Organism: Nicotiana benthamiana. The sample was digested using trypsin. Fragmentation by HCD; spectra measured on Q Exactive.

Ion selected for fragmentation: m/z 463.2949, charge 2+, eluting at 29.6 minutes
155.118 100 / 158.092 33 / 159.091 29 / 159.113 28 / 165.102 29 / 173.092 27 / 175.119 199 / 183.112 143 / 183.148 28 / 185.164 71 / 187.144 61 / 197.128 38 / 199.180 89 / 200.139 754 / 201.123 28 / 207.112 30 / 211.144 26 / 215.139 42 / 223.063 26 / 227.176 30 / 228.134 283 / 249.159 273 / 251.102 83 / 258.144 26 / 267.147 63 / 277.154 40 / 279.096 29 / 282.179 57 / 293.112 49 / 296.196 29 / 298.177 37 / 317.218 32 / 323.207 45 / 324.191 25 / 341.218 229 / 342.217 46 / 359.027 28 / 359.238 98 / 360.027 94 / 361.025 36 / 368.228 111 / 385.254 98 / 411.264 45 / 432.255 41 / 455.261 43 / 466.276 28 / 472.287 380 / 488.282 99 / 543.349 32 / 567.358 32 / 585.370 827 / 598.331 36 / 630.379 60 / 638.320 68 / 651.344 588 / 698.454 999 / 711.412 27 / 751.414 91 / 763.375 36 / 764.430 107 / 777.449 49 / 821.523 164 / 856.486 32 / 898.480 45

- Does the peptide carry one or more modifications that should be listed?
  Modifications to report: none.

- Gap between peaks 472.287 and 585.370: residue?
  Spacing 113.083 -> leucine or isoleucine (L/I), residue mass 113.084.

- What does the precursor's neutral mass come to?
  (m/z − 1.00728) × 2 = 924.575 Da.

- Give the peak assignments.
  y1 +R at 175.12, y3 +PL at 385.25, y4 +S at 472.29, y5 +L at 585.37, y6 +L at 698.45, b2 +NL at 228.13, b3 +L at 341.22, y1-NH3 at 158.09, y3-NH3 at 368.23, y4-NH3 at 455.26, y5-H2O at 567.36, b3-H2O at 323.21, b3-NH3 at 324.19, a2 at 200.14, int LS-H2O at 183.11, int PL-CO at 183.15, int LL-CO at 199.18, int LS at 201.12, int PL at 211.14, int LL at 227.18, int LSP at 298.18

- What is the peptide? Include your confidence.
  1) NLLLSPLR - secure, 99%
Likely interfering peptide: YLYEIAR, charge 2, m/z 464.25; its peaks: b2 at 277.15, y3 at 359.24, y4 at 488.28, y5 at 651.34, y6 at 764.43